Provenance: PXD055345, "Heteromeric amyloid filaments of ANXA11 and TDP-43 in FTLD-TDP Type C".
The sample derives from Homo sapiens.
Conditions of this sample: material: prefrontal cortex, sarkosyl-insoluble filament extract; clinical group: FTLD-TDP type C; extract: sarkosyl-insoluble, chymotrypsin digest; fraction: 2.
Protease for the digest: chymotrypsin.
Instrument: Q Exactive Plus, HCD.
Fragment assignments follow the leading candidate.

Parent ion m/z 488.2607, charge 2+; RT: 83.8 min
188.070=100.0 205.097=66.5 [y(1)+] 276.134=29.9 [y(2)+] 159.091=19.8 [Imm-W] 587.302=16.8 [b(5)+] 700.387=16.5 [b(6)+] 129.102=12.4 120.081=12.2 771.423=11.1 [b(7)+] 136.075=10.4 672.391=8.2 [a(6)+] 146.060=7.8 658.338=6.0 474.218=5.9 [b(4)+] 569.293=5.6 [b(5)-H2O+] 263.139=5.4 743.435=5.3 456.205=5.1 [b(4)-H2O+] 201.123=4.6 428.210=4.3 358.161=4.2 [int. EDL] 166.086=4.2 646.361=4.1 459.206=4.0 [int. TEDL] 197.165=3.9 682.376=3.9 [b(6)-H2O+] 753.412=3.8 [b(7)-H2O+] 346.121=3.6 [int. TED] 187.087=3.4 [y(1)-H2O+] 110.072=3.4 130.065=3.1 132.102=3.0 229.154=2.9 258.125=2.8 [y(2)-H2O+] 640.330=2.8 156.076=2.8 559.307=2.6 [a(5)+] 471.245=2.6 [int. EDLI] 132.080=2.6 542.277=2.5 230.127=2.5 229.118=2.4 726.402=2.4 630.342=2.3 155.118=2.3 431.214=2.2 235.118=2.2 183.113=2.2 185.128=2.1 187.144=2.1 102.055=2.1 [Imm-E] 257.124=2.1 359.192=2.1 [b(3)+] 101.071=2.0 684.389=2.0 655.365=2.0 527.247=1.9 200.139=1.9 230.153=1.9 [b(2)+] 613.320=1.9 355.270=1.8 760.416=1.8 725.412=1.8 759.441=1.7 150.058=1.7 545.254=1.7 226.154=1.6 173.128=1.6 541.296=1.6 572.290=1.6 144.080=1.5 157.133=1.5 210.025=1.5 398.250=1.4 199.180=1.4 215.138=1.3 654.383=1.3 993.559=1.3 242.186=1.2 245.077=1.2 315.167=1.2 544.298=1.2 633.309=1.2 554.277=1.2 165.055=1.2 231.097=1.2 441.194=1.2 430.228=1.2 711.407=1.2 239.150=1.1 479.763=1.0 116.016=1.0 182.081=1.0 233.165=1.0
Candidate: KTEDLIAW
Est. probability: 0.99
Modified residues: none
Precursor error: -0.5 ppm
Explained intensity: 44%
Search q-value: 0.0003
Neutral mass: 974.507 Da
Order taken from the database: K1-T2